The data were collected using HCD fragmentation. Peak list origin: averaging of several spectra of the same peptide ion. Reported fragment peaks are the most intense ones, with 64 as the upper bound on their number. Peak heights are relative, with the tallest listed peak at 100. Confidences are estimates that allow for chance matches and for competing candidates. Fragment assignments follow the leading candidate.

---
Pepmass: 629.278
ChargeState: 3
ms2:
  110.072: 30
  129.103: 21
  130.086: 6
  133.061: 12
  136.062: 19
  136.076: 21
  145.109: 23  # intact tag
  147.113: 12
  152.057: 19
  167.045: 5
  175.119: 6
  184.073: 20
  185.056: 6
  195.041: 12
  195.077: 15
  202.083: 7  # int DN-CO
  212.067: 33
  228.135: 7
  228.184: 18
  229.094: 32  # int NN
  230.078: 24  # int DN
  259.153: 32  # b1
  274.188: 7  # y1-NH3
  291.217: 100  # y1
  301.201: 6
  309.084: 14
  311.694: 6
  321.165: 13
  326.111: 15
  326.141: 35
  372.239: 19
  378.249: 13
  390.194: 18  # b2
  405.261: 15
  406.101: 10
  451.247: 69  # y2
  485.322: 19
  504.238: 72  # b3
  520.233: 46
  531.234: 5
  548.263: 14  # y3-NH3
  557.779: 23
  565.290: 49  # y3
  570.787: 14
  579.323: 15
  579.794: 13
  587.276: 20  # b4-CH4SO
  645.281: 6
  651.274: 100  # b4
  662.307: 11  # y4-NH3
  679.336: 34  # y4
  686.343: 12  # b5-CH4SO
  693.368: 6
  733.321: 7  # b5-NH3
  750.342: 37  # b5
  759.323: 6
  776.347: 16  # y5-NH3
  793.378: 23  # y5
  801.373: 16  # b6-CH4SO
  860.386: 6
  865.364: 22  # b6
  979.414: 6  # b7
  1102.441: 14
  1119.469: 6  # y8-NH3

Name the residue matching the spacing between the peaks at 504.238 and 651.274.
The distance between the peaks is 147.036, which fits the residue mass of methionine (M) with oxidation, 147.035.

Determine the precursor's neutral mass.
Multiplying (m/z − 1.00728) by 3 gives a neutral mass of 1884.812 Da.

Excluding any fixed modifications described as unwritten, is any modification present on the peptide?
Yep: an iTRAQ 4-plex tag on the N-terminus, oxidation on M4, carbamidomethylation on C12 and an iTRAQ 4-plex tag on K13.

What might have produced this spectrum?
(itraq4)-NMNM(ox)VDNNNNNC(cam)K(itraq4) (prob. 90%) / (itraq4)-NM(ox)NMVDNNNNNC(cam)K(itraq4) (prob. 5%)
The peaks do not settle the modification site.

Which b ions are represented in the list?
b1, b2, b3, b4, b5, b6 and b7.

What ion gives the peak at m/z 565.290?
Ion: y3. m/z: 565.290. Corresponds to the last 3 residues (NCK), charge 1+.

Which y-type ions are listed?
y1, y2, y3, y4 and y5.